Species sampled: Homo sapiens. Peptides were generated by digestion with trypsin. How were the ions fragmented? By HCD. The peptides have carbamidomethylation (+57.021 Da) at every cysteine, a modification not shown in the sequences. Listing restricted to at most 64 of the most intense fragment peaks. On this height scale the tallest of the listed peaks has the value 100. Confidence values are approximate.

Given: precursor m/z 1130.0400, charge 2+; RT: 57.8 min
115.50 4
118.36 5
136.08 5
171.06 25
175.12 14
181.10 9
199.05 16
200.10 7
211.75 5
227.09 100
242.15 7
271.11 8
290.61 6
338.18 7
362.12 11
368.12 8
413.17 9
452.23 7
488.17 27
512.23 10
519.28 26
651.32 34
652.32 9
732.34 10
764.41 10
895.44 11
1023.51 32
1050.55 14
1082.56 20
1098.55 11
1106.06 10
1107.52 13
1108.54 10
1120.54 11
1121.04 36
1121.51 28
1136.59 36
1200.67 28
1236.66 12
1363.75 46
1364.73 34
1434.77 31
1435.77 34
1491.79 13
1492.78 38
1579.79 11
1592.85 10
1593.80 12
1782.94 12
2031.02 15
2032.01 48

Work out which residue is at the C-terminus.
Arginine (R)

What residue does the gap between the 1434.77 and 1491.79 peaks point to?
Measured gap 57.02 versus residue mass 57.02: a match to glycine (G).

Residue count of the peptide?
Residues: 20.

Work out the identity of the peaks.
[(1121.04, "precursor-18^2+"), (1136.59, "y9"), (651.32, "y5"), (1435.77, "y12 13C"), (1023.51, "y8"), (1434.77, "y12"), (175.12, "y1"), (1491.79, "y13"), (895.44, "y7"), (764.41, "y6"), (452.23, "y3"), (338.18, "y2"), (136.08, "Y immonium")]

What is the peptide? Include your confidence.
MPYSGMTGAQVIQMLAQNYR
Confidence in the match: very likely

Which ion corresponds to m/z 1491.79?
The ion observed at m/z 1491.79 is y13. It represents the last 13 residues (GAQVIQMLAQNYR), charge 1+.

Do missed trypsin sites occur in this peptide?
None were missed.

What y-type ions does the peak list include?
y1, y2, y3, y5, y6, y7, y8, y9, y12 and y13.

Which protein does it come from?
Tyrosine-protein kinase FRK (FRK, P42685), residues 432 to 451.